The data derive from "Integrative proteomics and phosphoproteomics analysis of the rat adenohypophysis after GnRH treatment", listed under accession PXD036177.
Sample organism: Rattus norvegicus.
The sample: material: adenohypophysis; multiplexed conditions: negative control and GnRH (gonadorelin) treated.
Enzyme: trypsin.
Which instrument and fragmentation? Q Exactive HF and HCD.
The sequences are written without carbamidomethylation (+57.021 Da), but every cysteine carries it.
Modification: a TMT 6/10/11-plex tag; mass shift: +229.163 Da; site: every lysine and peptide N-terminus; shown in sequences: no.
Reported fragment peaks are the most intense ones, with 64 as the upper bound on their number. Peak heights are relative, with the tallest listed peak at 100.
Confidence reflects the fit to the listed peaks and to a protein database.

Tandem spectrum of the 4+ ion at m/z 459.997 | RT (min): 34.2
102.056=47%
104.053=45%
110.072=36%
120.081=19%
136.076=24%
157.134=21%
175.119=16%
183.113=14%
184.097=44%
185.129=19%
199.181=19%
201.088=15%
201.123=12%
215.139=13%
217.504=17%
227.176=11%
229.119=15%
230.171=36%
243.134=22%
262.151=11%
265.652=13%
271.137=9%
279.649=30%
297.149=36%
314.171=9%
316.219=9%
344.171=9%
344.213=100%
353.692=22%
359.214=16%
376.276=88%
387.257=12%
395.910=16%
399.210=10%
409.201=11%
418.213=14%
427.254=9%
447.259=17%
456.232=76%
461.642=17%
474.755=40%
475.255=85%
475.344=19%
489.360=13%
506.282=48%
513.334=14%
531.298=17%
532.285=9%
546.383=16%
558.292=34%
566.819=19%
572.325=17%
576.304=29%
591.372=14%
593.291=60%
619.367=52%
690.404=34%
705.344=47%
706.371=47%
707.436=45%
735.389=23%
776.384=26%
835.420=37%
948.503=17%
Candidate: NMTEALLELHGHSR - 0.99
Mods: only the fixed ones
Elemental formula: C75[13C]4H130N23[15N]O24S
Calculated monoisotopic mass: 1835.9515 Da
From protein: Coronin (Coro2b, F1LMV9)
Observed mass: 1835.959 Da
Residues whose order the peaks leave open: none
Marked peaks:
102.056=47% "E immonium"
104.053=45% "M immonium"
110.072=36% "H immonium"
120.081=19% "n/a"
136.076=24% "n/a"
157.134=21% "internal-AL-CO"
175.119=16% "y1+"
183.113=14% "n/a"
184.097=44% "n/a"
185.129=19% "internal-AL"
199.181=19% "internal-LL-CO"
201.088=15% "internal-EA"
201.123=12% "n/a"
215.139=13% "internal-LE-CO"
217.504=17% "n/a"
227.176=11% "internal-LL"
229.119=15% "n/a"
230.171=36% "cleaved tag"
243.134=22% "internal-LE"
262.151=11% "y2+"
265.652=13% "n/a"
271.137=9% "n/a"
279.649=30% "n/a"
297.149=36% "y5++"
314.171=9% "internal-EAL"
316.219=9% "a1+"
344.171=9% "n/a"
344.213=100% "b1+"
353.692=22% "y6++"
359.214=16% "n/a"
376.276=88% "n/a"
387.257=12% "n/a"
395.910=16% "n/a"
399.210=10% "y3+"
409.201=11% "n/a"
418.213=14% "y7++"
427.254=9% "internal-EALL"
447.259=17% "a2+"
456.232=76% "y4+"
461.642=17% "n/a"
474.755=40% "y8++"
475.255=85% "b2+"
475.344=19% "n/a"
489.360=13% "n/a"
506.282=48% "n/a"
513.334=14% "n/a"
531.298=17% "y9++"
532.285=9% "n/a"
546.383=16% "n/a"
558.292=34% "b3-H2O+"
566.819=19% "y10++"
572.325=17% "n/a"
576.304=29% "b3+"
591.372=14% "n/a"
593.291=60% "y5+"
619.367=52% "n/a"
690.404=34% "n/a"
705.344=47% "b4+"
706.371=47% "y6+"
707.436=45% "n/a"
735.389=23% "n/a"
776.384=26% "b5+"
835.420=37% "y7+"
948.503=17% "y8+"